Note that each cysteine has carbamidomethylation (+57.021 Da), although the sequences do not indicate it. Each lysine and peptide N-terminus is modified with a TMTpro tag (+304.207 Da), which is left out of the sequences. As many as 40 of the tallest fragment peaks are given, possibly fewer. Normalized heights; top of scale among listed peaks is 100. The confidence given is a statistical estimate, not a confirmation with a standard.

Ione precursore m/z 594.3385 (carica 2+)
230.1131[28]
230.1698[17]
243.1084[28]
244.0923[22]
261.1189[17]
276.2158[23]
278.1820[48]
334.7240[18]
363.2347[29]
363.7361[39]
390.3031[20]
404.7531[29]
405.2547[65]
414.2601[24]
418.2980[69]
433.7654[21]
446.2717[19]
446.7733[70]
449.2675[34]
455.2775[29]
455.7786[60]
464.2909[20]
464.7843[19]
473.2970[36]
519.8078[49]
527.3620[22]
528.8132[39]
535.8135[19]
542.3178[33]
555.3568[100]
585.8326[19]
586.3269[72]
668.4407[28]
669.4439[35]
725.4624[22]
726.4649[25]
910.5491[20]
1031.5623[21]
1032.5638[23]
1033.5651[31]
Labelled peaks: 261.1189 = y2; 418.2980 = b1; 555.3568 = b2; 668.4407 = b3; 725.4624 = b4; 363.2347 = b4++; 243.1084 = y2-H2O; 244.0923 = y2-NH3; 404.7531 = b5-H2O++; 455.2775 = b6-H2O++; 390.3031 = a1; 527.3620 = a2
Leading candidate: LHLGTTQN
Estimated probability: 98%
Competing matches: none
Modifications: only the fixed ones; Theoretical neutral mass: 1186.6631 Da; Backbone bonds with an ion: 5 of 7; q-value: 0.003; From protein: Vacuolar protein sorting-associated protein 4B (VPS4B, O75351); Cleavage: one end was not made by the enzyme

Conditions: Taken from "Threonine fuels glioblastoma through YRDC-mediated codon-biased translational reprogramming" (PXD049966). The sample material stems from Homo sapiens. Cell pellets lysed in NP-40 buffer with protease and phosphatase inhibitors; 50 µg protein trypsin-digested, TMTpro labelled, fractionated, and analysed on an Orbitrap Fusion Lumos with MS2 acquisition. Conditions of this sample: strain: GSC456; material: glioblastoma stem cells; health: glioblastoma; fraction: 04. For digestion, trypsin was used. Instrument = Orbitrap Fusion Lumos; fragmentation = HCD.